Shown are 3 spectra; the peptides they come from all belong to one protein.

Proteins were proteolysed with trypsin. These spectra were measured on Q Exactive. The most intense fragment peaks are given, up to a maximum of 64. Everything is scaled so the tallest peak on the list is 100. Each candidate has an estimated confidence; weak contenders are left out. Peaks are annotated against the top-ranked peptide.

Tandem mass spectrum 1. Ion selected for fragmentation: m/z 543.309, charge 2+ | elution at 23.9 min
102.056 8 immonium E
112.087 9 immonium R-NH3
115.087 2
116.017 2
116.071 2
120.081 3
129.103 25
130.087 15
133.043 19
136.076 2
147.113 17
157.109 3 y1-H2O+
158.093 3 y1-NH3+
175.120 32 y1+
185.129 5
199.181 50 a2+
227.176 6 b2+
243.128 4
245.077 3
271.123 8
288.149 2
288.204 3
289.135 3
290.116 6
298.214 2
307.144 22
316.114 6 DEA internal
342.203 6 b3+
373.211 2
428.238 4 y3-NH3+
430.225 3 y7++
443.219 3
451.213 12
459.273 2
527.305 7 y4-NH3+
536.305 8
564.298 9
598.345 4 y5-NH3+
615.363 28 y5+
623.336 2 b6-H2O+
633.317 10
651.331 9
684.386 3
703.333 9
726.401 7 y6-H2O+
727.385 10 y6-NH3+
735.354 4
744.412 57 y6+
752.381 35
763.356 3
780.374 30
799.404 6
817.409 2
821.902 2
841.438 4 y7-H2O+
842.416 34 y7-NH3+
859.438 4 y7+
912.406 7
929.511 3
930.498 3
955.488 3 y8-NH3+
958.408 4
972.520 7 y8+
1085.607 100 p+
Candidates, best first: {"LIDEAVNRR": 0.99}

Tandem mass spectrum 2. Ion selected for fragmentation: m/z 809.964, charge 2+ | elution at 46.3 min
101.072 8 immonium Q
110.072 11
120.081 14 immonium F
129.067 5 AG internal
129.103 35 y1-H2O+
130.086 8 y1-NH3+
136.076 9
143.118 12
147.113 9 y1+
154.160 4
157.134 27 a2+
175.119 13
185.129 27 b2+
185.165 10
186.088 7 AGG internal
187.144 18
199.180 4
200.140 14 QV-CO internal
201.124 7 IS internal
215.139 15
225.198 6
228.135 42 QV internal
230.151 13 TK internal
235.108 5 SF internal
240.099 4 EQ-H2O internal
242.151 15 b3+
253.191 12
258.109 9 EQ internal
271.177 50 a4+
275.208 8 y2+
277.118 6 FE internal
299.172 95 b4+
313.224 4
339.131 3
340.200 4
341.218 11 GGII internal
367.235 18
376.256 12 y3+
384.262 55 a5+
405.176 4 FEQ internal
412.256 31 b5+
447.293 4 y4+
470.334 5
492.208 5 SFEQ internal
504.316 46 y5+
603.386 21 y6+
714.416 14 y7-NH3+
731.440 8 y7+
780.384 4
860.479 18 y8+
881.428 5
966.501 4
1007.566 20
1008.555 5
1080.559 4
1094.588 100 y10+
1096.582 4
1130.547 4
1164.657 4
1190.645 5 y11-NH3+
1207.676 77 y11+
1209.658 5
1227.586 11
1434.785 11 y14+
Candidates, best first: {"LAGGIISFEQVGATKK": 0.99}

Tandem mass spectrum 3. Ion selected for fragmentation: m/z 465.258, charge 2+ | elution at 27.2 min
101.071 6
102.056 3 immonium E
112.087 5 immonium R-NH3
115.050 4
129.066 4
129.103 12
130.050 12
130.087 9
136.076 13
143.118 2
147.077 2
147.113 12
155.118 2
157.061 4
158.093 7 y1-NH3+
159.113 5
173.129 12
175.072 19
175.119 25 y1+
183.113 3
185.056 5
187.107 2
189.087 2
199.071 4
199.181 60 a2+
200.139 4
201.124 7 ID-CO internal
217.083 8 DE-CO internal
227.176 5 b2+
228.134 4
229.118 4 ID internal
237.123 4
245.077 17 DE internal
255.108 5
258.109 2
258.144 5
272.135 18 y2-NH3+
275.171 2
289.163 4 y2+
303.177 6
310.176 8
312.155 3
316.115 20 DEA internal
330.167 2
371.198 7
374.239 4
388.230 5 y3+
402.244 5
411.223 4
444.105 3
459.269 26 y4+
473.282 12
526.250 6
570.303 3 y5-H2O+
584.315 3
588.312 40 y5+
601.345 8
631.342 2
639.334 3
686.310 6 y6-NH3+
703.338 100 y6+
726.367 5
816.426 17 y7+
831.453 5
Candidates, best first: {"LIDEAVNR": 0.99}
Probable second peptide in the scan: DSSLDTYK/2 at m/z 464.72, with 147.113 y1+, 310.176 y2+, 411.223 y3+, 526.250 y4+, 639.334 y5+, 726.367 y6+

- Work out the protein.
  DNA-directed RNA polymerase subunit delta (HMPREF9195_01507, A0AA87NLR2, Treponema medium).

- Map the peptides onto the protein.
  LIDEAVNR (142-149), LIDEAVNRR (142-150), LAGGIISFEQVGATKK (172-187).

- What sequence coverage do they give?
  Sequence coverage: 25/308 residues, 8%.